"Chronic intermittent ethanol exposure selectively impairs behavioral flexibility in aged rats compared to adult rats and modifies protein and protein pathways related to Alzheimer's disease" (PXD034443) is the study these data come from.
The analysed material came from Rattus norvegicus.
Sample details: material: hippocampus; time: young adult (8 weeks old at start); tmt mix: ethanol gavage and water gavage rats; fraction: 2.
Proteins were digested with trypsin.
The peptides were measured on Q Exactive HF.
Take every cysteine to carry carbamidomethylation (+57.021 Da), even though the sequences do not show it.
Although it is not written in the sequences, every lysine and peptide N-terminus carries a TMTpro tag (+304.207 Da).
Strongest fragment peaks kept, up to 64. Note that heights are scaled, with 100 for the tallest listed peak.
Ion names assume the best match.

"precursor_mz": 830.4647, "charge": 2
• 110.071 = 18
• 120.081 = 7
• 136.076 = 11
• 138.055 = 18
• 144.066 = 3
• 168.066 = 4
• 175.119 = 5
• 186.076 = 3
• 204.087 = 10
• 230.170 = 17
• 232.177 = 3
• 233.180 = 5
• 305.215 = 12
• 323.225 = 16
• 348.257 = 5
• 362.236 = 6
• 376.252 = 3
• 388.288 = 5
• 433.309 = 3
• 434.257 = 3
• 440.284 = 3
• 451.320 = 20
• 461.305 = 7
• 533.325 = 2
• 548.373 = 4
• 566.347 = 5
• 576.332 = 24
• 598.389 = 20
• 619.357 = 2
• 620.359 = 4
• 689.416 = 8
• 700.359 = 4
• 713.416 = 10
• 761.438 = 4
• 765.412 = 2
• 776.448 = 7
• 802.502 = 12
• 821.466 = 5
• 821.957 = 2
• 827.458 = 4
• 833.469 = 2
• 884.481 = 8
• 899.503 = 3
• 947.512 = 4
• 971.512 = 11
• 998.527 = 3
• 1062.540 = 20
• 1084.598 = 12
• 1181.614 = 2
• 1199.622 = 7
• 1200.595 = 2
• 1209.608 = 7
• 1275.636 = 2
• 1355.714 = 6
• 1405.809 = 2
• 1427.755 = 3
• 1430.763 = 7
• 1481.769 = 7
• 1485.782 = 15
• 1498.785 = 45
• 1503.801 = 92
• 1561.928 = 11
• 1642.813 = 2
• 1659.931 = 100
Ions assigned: 451.32 is y1 +K, 598.39 is y2 +F, 713.42 is y3 +D, 827.46 is y4 +N, 884.48 is y5 +G, 971.51 is y6 +S, 1084.60 is y7 +L, 1199.62 is y8 +D, 362.24 is b1 +G, 461.31 is b2 +V, 576.33 is b3 +D, 689.42 is b4 +L, 776.45 is b5 +S, 833.47 is b6 +G, 947.51 is b7 +N, 1062.54 is b8 +D, 1209.61 is b9 +F, 1181.61 is y8-H2O, 433.31 is a2, 821.47 is precursor-H2O²⁺, 821.96 is precursor-NH3²⁺, 1659.93 is precursor, 120.08 is imm(F), 305.22 is intact tag
ID: GVDLSGNDFK
Assignment confidence: very strong, 99%
Alternatives: none
Modified residues: only the fixed ones; Formula: C61[13C]14H120N14[15N]4O23; Calculated mass: 1658.9125 Da; Precursor error: +1.4 ppm; Matched intensity: 45%; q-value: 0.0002; Precursor neutral mass: 1658.915 Da